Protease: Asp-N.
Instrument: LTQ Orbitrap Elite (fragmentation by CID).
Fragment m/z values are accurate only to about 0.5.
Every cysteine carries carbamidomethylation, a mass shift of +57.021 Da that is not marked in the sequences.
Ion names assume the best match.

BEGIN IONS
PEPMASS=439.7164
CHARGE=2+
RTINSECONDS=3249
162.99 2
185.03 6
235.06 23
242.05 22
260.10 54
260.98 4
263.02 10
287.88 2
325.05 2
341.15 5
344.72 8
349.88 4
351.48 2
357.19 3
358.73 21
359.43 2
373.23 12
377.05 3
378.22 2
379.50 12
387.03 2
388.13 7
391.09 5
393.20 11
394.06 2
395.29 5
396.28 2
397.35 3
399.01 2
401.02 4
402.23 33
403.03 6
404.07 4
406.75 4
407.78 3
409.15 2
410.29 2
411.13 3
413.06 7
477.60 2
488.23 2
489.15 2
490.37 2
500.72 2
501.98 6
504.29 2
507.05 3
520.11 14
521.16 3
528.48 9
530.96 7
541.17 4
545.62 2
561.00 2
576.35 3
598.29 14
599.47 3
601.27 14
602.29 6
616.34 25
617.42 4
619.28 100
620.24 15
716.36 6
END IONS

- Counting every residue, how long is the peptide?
  It has 8 residues.

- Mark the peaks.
  162.99 y2 +SG, 260.10 y3 +P, 488.23 y5 +EV, 616.34 y6 +K, 263.02 b2 +DF, 391.09 b3 +K, 520.11 b4 +E, 619.28 b5 +V, 716.36 b6 +P, 358.73 b6++, 402.23 b7++ +S, 242.05 y3-H2O, 341.15 y4-H2O, 598.29 y6-H2O, 601.27 b5-H2O, 235.06 a2, 373.23 b3-H2O or y7-H2O++, 521.16 b4 M+1, 599.47 y6-H2O M+1, 617.42 y6 M+1, 620.24 b5 M+1

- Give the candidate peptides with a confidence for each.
  DFKEVPSG
Assignment confidence: 99%

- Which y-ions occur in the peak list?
  y2, y3, y5 and y6.

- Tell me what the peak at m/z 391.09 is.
  m/z 391.09 is labelled b3, which refers to the first 3 residues (DFK), charge 1+.

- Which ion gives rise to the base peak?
  m/z 619.28 is labelled b5, which refers to the first 5 residues (DFKEV), charge 1+.